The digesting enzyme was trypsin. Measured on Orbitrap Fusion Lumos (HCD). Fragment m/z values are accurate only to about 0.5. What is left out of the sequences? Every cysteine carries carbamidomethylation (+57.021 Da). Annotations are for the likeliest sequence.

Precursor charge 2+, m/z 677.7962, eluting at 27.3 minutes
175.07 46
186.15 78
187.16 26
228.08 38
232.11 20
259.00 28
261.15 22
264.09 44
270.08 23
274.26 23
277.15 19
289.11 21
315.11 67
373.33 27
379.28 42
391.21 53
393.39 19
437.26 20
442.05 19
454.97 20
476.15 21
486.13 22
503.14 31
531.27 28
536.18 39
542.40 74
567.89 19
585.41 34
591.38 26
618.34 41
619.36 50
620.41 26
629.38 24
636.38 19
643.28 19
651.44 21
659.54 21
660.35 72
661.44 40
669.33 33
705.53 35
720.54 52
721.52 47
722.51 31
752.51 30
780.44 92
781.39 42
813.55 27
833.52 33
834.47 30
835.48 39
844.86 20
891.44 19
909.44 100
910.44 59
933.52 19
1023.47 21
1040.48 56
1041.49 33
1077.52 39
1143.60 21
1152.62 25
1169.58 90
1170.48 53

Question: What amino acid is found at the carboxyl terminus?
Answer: Arginine (R)

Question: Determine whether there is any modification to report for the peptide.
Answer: Nope.

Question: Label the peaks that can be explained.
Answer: 175.07 y1 +R | 232.11 y2 +G | 379.28 y3 +F | 542.40 y4 +Y | 780.44 y6 +TH | 909.44 y7 +E | 1040.48 y8 +M | 1169.58 y9 +E | 585.41 y9^2 | 186.15 b2 +GQ | 315.11 b3 +E | 891.44 y7-H2O | 1023.47 y8-NH3 | 1152.62 y9-NH3 or a10 | 781.39 y6+i | 910.44 y7+i | 1041.49 y8+i | 1170.48 y9+i

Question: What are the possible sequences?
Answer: GQEMETHYFGR
How sure: 99%
Could also be: none

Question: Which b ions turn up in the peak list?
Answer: b2 and b3.

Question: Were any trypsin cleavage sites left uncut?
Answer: Zero.

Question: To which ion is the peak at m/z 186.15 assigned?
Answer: The ion at m/z 186.15 is b2, corresponding to the first 2 residues (GQ), charge 1+.

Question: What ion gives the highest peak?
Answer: m/z 909.44 is y7: the last 7 residues (ETHYFGR), charge 1+.